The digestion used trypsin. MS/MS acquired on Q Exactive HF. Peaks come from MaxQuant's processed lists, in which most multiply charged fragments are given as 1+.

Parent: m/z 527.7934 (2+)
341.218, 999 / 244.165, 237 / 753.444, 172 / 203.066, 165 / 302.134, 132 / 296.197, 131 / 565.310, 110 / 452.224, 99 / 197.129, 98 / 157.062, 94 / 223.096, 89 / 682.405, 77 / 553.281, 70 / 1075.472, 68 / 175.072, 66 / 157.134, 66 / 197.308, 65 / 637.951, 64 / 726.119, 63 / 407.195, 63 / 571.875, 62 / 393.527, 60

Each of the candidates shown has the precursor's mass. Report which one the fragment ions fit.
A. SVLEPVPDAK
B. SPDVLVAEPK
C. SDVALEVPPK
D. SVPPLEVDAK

Result: C, SDVALEVPPK.

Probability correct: 99%
Annotation:
- 341.218: y3
- 244.165: y2
- 753.444: y7
- 203.066: b2
- 302.134: b3
- 197.129: int(VP)
- 682.405: y6
- 175.072: a2